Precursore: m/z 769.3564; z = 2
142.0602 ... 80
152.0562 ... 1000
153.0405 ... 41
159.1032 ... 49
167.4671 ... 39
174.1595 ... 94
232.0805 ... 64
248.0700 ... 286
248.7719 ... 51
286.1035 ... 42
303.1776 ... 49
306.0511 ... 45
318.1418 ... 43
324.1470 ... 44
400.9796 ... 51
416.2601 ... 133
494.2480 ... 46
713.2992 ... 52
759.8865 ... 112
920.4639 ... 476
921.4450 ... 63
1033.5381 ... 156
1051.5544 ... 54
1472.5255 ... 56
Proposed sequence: SC(+57.02)EQLNNFELAGR
Match confidence: fairly high, 90%
Chemical formula: C63H100N20O23S
Error: -0.5 ppm
Matched intensity: 35%
Bonds covered: 5 of 12
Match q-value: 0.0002
Taxon: Caenorhabditis elegans
Residues the ladder does not order: S1-C2, E3-Q4, N6-E9, A11-R13
Matched peaks: 248.07 b2, 303.18 y3, 416.26 y4, 920.46 y8, 1033.54 y9

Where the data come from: Species: Caenorhabditis elegans. Sample details: material: whole worm lysate, RNA bait pulldown; time: gravid adult; medium: NGM plates with E. coli HB101. The peptides come from proteins digested with trypsin. Instrument = Q Exactive. These are deconvoluted peaks, so an ion of higher charge, the precursor included, can appear at its 1+ m/z.